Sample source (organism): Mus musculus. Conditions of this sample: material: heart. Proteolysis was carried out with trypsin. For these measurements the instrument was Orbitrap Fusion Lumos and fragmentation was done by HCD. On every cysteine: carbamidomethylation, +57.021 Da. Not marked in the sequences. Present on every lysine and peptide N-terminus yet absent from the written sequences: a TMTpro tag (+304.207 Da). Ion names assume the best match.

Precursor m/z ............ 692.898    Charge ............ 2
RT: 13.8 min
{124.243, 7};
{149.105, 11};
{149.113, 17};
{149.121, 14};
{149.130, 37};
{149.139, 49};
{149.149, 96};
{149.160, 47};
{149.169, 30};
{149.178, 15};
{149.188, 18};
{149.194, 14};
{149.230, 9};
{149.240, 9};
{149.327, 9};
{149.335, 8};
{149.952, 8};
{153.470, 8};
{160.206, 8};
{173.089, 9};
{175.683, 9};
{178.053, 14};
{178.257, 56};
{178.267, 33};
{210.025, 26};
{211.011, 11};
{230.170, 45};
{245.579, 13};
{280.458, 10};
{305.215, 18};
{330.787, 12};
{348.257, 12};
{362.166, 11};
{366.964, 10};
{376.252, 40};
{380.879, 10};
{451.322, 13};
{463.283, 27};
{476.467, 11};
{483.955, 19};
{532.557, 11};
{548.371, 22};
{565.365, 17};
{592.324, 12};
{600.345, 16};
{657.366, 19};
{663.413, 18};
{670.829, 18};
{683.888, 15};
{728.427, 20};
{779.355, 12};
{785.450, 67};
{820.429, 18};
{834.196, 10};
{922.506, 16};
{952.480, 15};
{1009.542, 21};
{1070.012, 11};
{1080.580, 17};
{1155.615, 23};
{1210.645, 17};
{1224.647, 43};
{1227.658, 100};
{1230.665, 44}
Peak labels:
451.322	y1
565.365	y3
728.427	y4
785.450	y5
922.506	y6
1009.542	y7
376.252	b1
463.283	b2
600.345	b3
657.366	b4
820.429	b5
348.257	a1
683.888	precursor-H2O^2
305.215	tag ion
Plausible peptides:
  ASHGYGGK: 99%
PTMs: only the fixed ones
Calculated mass: 1383.7756 Da
Cleavages seen: 6 of 7
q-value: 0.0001
Organism: Mus musculus